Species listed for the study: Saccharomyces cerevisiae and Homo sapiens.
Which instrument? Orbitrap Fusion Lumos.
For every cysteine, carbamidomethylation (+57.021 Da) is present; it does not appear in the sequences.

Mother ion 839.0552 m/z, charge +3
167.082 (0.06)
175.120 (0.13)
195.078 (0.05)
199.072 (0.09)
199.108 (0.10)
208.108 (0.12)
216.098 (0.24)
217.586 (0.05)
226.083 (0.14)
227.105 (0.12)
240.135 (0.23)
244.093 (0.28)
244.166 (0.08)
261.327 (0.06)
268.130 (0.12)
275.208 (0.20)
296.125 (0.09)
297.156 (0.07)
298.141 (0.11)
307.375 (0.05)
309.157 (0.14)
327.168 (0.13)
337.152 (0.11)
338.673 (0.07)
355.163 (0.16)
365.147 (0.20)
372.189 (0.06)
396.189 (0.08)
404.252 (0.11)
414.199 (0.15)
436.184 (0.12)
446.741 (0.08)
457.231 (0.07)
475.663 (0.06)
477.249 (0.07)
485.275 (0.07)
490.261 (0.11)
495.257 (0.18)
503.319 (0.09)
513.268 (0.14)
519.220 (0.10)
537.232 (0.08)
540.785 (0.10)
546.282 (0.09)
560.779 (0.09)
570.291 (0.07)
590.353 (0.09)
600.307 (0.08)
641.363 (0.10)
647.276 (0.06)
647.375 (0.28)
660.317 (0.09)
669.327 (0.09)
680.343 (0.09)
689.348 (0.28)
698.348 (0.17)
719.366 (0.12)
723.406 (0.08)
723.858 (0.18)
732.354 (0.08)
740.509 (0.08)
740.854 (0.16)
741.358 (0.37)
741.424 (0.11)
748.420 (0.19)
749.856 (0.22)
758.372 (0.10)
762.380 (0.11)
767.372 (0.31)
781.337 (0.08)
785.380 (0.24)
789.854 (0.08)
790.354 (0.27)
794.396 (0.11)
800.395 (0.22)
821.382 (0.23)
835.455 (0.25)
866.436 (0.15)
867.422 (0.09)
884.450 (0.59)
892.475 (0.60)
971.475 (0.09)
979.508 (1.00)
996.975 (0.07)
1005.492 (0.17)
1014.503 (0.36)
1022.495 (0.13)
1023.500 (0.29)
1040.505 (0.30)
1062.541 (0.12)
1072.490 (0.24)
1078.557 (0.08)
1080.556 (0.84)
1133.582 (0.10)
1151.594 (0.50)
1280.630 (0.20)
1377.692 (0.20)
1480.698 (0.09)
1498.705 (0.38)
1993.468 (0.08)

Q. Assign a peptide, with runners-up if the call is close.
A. NEKPTQSVSS(ph)PEATSGSTGSVEKK, probability 98%

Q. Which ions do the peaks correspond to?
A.
199.108 internal-PT
216.098 a2
226.083 b2-H2O
227.105 internal-PE
244.093 b2
275.208 y2
298.141 internal-PEA
309.157 internal-PTQ-H2O
327.168 internal-PTQ
355.163 b3-NH3
372.189 b3
404.252 y3
414.199 internal-PTQS
446.741 y9(2+)
490.261 y10(2+)
503.319 y4
513.268 internal-PTQSV
540.785 y11(2+)
570.291 b5
590.353 y5
600.307 internal-PTQSVS
647.375 y6
669.327 b13-H3PO4(2+)
680.343 b6-H2O
689.348 y14(2+)
698.348 b6
723.858 y15-H3PO4(2+)
748.420 y7
767.372 b7-H2O
785.380 b7
835.455 y8
866.436 b8-H2O
867.422 b8-NH3
884.450 b8
892.475 y9
971.475 b9
979.508 y10
1023.500 y21-H3PO4(2+)
1040.505 b10-H3PO4
1062.541 y11-H2O
1072.490 y21(2+)
1080.556 y11
1133.582 y12-H2O
1151.594 y12
1280.630 y13
1377.692 y14

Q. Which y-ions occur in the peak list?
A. y2, y3, y4, y5, y6, y7, y8, y9, y10, y11, y12, y13, y14 and y21.